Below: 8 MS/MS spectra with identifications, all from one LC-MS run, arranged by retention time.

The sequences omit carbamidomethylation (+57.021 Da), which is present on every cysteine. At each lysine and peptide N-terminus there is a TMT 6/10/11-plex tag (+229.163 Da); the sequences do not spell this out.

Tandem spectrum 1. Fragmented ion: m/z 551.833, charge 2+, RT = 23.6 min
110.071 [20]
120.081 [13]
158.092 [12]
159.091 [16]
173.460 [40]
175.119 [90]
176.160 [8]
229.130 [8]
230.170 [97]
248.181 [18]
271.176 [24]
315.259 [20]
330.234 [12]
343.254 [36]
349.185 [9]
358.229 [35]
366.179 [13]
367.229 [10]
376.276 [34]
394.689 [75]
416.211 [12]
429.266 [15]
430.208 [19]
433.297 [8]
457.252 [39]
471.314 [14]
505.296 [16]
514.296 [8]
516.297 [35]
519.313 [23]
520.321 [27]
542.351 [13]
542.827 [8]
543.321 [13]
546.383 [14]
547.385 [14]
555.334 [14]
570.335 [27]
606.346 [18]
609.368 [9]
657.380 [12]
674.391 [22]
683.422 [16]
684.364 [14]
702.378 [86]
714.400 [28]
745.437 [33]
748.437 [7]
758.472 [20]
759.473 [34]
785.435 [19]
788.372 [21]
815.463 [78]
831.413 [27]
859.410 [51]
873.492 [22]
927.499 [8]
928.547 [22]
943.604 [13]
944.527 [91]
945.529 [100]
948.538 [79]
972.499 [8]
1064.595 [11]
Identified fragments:
158.092	y1-NH3
159.091	W immonium
175.119	y1
230.170	cleaved tag
271.176	y2-NH3
330.234	a1
358.229	b1
429.266	b2
516.297	b3
542.827	p-H2O²⁺
543.321	p-NH3²⁺
570.335	y4-NH3
684.364	b4-H2O
702.378	b4
745.437	y6
815.463	b5
928.547	b6
Proposed peptides:
  QASWIIR (prob. 0.99)
Molecular formula: C48[13C]4H84N13[15N]O12; Protein: Protein APCDD1 (APCDD1, Q8J025); Residues: 132-138

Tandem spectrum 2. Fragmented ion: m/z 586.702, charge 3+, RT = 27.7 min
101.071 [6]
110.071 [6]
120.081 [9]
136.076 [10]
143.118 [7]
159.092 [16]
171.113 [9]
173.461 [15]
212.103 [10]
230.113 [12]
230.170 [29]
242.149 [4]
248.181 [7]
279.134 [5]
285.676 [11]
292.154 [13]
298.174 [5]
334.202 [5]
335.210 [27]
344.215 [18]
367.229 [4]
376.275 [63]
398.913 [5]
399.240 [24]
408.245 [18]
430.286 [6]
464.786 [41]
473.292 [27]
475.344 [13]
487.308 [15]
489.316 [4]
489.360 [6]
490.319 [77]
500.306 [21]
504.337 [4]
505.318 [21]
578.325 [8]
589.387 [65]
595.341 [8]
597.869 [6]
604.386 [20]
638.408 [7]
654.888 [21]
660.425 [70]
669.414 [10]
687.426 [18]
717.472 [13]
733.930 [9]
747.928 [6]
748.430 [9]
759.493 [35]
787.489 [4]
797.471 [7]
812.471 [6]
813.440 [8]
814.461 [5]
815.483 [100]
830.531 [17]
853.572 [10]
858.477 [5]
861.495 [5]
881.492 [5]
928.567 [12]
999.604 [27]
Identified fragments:
101.071	Q immonium
143.118	internal LG-CO
171.113	internal LG
212.103	internal TQ-H2O
230.113	internal TQ
230.170	cleaved tag
242.149	internal QL
376.275	y1
430.286	b2
473.292	y2-NH3
487.308	b3
490.319	y2
589.387	y3
660.425	y4
669.414	b5-H2O
687.426	b5
759.493	y5
787.489	a6
797.471	b6-H2O
815.483	b6
830.531	y6
928.567	b7
999.604	b8
Proposed peptides:
  SLGVTQLAVAVNK (prob. 0.99)
Molecular formula: C73[13C]8H142N18[15N]2O22; Protein: HBS1-like protein (HBS1L, Q9Y450); Residues: 395-407

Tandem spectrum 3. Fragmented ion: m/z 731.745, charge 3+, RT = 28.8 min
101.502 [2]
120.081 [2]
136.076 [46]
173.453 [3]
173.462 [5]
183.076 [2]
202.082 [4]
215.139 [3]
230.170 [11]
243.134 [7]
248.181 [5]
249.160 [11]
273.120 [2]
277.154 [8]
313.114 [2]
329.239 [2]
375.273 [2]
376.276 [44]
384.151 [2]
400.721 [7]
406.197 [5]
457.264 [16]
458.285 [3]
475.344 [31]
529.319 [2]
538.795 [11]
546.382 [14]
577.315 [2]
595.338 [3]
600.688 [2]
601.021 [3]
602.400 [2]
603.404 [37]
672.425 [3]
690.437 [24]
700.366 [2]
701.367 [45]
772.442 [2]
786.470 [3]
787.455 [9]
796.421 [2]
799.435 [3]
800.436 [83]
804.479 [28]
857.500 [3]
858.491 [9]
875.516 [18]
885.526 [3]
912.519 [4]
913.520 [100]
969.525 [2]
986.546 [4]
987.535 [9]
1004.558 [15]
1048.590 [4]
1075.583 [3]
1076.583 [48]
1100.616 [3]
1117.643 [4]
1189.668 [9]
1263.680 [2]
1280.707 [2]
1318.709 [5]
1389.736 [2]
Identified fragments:
136.076	Y immonium
202.082	internal NS
215.139	internal IE-CO
230.170	cleaved tag
243.134	internal IE
249.160	internal IY-CO
273.120	internal ANS
277.154	internal IY
329.239	b1
376.276	y1
406.197	internal YIE
458.285	b2
475.344	y2
529.319	b3
546.382	y3
603.404	y4
672.425	y5-H2O
690.437	y5
701.367	b5
772.442	a6
786.470	y6-H2O
787.455	y6-NH3
800.436	b6
804.479	y6
857.500	y7-H2O
858.491	y7-NH3
875.516	y7
885.526	a7
913.520	b7
986.546	y8-H2O
987.535	y8-NH3
1004.558	y8
1048.590	a8
1076.583	b8
1100.616	y9-NH3
1117.643	y9
1189.668	b9
1263.680	y10-NH3
1280.707	y10
1318.709	b10
1389.736	b11
Proposed peptides:
  VEAGDVIYIEANSGAVK (prob. 0.99)
Molecular formula: C92[13C]8H163N21[15N]2O31; Protein: RuvB-like 1 (RUVBL1, Q9Y265); Residues: 185-201

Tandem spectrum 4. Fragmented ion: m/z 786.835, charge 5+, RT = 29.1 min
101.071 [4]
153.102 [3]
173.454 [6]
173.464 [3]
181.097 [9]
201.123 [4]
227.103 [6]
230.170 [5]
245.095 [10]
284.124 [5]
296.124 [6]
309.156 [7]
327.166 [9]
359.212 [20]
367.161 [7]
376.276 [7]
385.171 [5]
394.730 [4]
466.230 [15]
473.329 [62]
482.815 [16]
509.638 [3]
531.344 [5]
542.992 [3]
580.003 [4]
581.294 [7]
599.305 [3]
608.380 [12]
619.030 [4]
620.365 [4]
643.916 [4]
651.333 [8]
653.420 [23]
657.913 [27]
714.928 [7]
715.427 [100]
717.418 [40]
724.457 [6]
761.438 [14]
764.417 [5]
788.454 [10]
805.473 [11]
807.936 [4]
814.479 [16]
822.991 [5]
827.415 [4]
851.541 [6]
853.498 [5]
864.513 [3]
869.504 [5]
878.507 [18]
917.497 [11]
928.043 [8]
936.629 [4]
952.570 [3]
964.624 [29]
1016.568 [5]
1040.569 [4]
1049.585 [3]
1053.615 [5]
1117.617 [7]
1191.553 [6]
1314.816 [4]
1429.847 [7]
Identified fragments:
101.071	Q immonium
201.123	internal SL
227.103	internal PE
230.170	cleaved tag
245.095	internal PM[+15.9949]
284.124	internal PEG
309.156	internal PTQ-H2O
327.166	internal PTQ
359.212	y4²⁺
376.276	y1
385.171	internal PEGT
394.730	y5²⁺
466.230	internal PPGVD
473.329	y2
482.815	b4²⁺
531.344	b5²⁺
599.305	internal PEGTLT
608.380	b7²⁺
620.365	y3
653.420	y4-CH4SO
657.913	b8²⁺
715.427	b9²⁺
717.418	y4
724.457	y5-CH4SO
788.454	y5
805.473	b11-H2O²⁺
807.936	y13²⁺
814.479	b11²⁺
851.541	b3
853.498	y6-CH4SO
869.504	b12-H2O²⁺
878.507	b12²⁺
917.497	y6
928.043	b13²⁺
936.629	a4
952.570	y7-CH4SO
964.624	b4
1016.568	y7
1049.585	b16-H2O²⁺
1053.615	y8-CH4SO
1117.617	y8
1314.816	b8
1429.847	b9
Proposed peptides:
  KYTLPPGVDPTQVSSSLSPEGTLTVEAPM[+15.9949]PK (prob. 0.99)
Molecular formula: C167[13C]12H292N37[15N]3O55S; Protein: Heat shock protein beta-1 (HSPB1, P04792); Residues: 141-171

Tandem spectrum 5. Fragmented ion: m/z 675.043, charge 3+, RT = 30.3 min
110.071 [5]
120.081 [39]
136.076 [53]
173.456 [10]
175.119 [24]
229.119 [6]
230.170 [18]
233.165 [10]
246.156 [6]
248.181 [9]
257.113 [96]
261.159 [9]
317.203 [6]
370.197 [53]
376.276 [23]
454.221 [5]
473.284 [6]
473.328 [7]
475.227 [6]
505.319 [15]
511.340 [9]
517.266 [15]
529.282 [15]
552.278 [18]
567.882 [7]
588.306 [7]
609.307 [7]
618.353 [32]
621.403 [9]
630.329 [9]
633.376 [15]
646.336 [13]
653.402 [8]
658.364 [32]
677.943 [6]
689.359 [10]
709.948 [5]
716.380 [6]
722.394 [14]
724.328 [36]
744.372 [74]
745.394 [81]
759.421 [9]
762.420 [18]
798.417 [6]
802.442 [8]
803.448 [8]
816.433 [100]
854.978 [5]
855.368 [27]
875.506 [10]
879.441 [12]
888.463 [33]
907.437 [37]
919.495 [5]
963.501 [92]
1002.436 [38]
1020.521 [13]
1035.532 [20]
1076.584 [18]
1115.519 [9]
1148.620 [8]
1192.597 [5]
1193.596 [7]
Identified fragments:
120.081	F immonium
230.170	cleaved tag
376.276	y1
505.319	y2
633.376	y3
646.336	b4
745.394	y4-NH3
759.421	b5
762.420	y4
875.506	y5
888.463	b6
1035.532	b7
1148.620	b8
Proposed peptides:
  TNSNIEFLLEQEK (prob. 0.99)
Molecular formula: C84[13C]8H149N19[15N]2O29; Protein: Coiled-coil domain-containing protein 38 (CCDC38, Q502W7); Residues: 381-393

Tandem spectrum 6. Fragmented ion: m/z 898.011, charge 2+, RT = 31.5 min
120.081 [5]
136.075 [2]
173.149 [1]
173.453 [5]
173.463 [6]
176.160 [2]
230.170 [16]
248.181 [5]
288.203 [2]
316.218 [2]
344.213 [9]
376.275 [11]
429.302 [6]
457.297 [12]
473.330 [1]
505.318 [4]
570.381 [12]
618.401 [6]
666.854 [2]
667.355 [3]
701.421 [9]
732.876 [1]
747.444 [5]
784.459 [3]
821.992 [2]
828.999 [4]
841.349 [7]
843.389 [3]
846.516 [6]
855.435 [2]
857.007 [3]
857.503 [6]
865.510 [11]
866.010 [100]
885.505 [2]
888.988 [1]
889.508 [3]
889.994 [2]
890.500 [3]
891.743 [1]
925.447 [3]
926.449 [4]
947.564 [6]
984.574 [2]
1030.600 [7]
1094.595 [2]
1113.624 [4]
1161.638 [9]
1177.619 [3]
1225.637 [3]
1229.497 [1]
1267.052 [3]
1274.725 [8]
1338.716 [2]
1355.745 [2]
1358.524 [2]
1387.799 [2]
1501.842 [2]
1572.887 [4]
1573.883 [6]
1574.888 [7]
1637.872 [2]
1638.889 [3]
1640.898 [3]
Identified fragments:
230.170	cleaved tag
316.218	a1
344.213	b1
376.275	y1
429.302	a2
457.297	b2
505.318	y2
570.381	b3
618.401	y3
701.421	b4
747.444	y4
784.459	b5-CH4SO
846.516	y5
866.010	p-CH4SO²⁺
885.505	b6-CH4SO
947.564	y6
984.574	b7-CH4SO
1030.600	y7-CH4SO
1094.595	y7
1113.624	b8-CH4SO
1161.638	y8-CH4SO
1177.619	b8
1225.637	y8
1274.725	y9-CH4SO
1338.716	y9
1355.745	b10-CH4SO
1387.799	y10-CH4SO
Proposed peptides:
  NILMM[+15.9949]TVELEK (prob. 0.99)
Molecular formula: C73[13C]8H141N15[15N]2O23S2

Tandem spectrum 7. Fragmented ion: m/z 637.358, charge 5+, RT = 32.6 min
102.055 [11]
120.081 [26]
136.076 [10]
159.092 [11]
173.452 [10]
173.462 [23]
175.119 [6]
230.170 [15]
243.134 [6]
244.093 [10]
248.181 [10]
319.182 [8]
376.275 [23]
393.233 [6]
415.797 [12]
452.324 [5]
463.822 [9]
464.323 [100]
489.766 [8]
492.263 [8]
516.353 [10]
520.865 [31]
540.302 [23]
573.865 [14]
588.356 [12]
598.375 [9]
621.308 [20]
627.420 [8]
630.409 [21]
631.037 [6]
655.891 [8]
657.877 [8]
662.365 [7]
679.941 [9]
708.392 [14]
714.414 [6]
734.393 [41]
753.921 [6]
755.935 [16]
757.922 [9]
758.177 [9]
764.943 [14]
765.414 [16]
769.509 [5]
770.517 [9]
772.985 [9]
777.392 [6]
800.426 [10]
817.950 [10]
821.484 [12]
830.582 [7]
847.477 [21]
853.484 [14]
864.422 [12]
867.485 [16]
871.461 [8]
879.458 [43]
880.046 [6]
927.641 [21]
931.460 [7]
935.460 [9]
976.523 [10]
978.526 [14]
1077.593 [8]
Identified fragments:
102.055	E immonium
120.081	F immonium
136.076	Y immonium
230.170	cleaved tag
244.093	internal NE
376.275	y1
393.233	b1
415.797	y3²⁺
464.323	y4²⁺
520.865	y5²⁺
540.302	b2
627.420	y7²⁺
708.392	b4
765.414	b5
821.484	y10-NH3²⁺
830.582	y3
879.458	b6
927.641	y4
978.526	b7
1077.593	b8
Proposed peptides:
  YFPAGNVVNEGFFEENVLPPKK (prob. 0.99)
Molecular formula: C142[13C]12H231N30[15N]3O39; Protein: Golgi-associated plant pathogenesis-related protein 1 (GLIPR2, Q9H4G4); Residues: 133-154
Probably mixed in: FDEILEASDGIM[+15.9949]VAR, charge 3, m/z 637.66; its peaks: y1 175.119, b2 492.263, b3 621.308, y6 662.365, b4 734.393, y7 777.392, b5 847.477, y8 864.422, y9 935.460, b6 976.523

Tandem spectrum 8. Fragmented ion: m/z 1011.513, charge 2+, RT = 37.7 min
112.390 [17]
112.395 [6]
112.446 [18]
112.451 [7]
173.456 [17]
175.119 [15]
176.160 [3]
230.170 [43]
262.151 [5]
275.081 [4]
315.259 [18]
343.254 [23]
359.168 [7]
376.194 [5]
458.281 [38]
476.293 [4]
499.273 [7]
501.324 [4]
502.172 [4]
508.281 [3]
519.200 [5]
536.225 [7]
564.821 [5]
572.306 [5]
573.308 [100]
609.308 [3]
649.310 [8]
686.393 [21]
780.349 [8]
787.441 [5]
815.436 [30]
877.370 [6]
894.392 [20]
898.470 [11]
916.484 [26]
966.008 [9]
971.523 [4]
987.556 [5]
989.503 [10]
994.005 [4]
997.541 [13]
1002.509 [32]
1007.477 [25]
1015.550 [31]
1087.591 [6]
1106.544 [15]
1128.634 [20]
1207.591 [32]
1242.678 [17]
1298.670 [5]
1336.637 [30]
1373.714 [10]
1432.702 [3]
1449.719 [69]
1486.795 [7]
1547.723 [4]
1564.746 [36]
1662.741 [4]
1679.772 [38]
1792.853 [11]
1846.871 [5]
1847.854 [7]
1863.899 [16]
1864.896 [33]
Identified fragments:
175.119	y1
230.170	cleaved tag
262.151	y2
275.081	internal CN
315.259	a1
343.254	b1
359.168	y3-NH3
376.194	y3
458.281	b2
519.200	y4-NH3
536.225	y4
573.308	b3
649.310	y5
686.393	b4
780.349	y6
787.441	a5
815.436	b5
877.370	y7-NH3
894.392	y7
898.470	b6-H2O
916.484	b6
987.556	a7
997.541	b7-H2O
1002.509	p-H2O²⁺
1007.477	y8
1015.550	b7
1106.544	y9
1128.634	b8
1207.591	y10
1242.678	b9
1336.637	y11
1373.714	b10
1432.702	y12-NH3
1449.719	y12
1486.795	b11
1547.723	y13-NH3
1564.746	y13
1662.741	y14-NH3
1679.772	y14
Proposed peptides:
  IDDIETVINMLCNSR (prob. 0.99)
Molecular formula: C81[13C]4H145N22[15N]O29S2; Protein: Sperm equatorial segment protein 1 (SPESP1, Q6UW49); Residues: 293-307

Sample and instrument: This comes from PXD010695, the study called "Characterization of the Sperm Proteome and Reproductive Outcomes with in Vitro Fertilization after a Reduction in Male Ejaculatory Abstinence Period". Taxonomy: Homo sapiens. Experimental condition: material: sperm from semen; clinical group: normal. The digesting enzyme was trypsin. Fragmentation: HCD; instrument: Orbitrap Fusion.